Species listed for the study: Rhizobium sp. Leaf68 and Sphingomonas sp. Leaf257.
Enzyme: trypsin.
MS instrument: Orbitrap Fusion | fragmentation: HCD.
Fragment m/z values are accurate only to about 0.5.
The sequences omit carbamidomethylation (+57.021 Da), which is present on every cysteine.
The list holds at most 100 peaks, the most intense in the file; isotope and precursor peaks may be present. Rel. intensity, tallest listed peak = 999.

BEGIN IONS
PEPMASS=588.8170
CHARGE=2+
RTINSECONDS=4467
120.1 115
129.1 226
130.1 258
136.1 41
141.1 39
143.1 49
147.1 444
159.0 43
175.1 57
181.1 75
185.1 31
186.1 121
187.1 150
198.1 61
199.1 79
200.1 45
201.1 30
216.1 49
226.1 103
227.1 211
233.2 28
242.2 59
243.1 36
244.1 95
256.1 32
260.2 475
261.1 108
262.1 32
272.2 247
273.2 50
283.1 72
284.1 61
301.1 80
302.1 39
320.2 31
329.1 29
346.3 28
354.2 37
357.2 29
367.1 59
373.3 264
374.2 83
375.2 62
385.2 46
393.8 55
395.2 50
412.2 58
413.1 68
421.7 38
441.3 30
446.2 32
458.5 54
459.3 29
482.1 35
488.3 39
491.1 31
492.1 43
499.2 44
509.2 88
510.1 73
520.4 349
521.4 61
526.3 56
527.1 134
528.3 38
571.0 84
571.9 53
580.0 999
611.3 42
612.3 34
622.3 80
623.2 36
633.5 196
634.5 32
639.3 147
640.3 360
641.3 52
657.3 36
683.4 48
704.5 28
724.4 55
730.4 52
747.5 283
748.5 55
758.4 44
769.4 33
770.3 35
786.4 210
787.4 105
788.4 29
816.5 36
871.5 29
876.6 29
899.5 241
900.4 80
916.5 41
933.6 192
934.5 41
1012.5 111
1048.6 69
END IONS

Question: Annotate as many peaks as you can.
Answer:
147.1  y1 +K
260.2  y2 +L
373.3  y3 +L
520.4  y4 +F
633.5  y5 +L
747.5  y6 +N
876.6  y7 +E
933.6  y8 +G
1048.6  y9 +D
244.1  b2 +QD
301.1  b3 +G
657.3  b6 +ENL
129.1  y1-H2O
130.1  y1-NH3
242.2  y2-H2O
226.1  b2-H2O
227.1  b2-NH3
283.1  b3-H2O
412.2  b4-H2O
413.1  b4-NH3
526.3  b5-H2O
527.1  b5-NH3
639.3  b6-H2O
640.3  b6-NH3
786.4  b7-H2O
899.5  b8-H2O
1012.5  b9-H2O
216.1  a2
580.0  parent-H2O++
120.1  F immonium
374.2  y3 13C
521.4  y4 13C
528.3  b5-NH3 13C
634.5  y5 13C
641.3  b6-NH3 13C
748.5  y6 13C
934.5  y8 13C

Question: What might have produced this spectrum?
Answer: QDGENLFLLK - 0.99

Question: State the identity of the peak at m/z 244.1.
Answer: m/z 244.1 is b2: the first 2 residues (QD), charge 1+.

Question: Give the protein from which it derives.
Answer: Glycosidase (HKX05_10350, A0A147J7Z1, Sphingomonas sanguinis), residues 291 to 300; number of other genes with the same peptide: 1.